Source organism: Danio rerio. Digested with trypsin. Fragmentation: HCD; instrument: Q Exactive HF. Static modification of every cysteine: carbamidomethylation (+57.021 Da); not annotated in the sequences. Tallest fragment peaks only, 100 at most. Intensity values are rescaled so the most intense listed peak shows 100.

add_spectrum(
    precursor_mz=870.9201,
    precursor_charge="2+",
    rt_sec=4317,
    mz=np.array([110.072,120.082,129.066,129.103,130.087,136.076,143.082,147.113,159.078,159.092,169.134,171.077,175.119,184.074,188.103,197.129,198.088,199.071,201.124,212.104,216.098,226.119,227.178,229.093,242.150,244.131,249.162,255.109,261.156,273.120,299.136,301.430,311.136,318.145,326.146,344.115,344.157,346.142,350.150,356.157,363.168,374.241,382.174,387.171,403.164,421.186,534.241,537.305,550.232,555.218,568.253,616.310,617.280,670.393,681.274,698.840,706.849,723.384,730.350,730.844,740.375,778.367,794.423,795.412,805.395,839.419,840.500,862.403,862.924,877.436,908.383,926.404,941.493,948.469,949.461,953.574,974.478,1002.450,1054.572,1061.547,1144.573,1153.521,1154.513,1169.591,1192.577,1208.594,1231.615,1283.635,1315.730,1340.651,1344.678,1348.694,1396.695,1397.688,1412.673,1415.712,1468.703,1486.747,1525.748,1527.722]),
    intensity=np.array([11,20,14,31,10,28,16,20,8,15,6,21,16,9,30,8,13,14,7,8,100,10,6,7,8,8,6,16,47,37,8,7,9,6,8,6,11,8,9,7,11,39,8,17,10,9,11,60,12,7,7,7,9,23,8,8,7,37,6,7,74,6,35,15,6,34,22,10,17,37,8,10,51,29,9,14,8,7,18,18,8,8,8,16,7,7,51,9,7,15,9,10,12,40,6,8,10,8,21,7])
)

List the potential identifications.
NTGAGGNDIFAWYLNK
Chance of being right: 99%

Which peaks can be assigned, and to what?
147.113 y1, 261.156 y2, 374.241 y3, 537.305 y4, 723.384 y5, 794.423 y6, 941.493 y7, 1054.572 y8, 1169.591 y9, 1283.635 y10, 1397.688 y12, 1525.748 y14, 216.098 b2, 273.120 b3, 344.157 b4, 129.103 y1-H2O, 130.087 y1-NH3, 244.131 y2-NH3, 805.395 y15-NH3^2, 198.088 b2-H2O, 199.071 b2-NH3, 255.109 b3-H2O, 326.146 b4-H2O, 555.218 b7-NH3, 188.103 a2, 862.403 prec-NH3^2, 129.066 int. GA, 159.078 int. TG, 229.093 int. GGN, 350.150 int. WY, 421.186 int. AWY, 568.253 int. FAWY, 120.082 immonium F, 136.076 immonium Y, 159.092 immonium W

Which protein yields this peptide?
Si:dkey-30j10.5 (si:dkey-30j10.5, E9QED5), residues 233 to 248.

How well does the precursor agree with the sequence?
Calculated m/z: 870.9206; error: -0.6 ppm.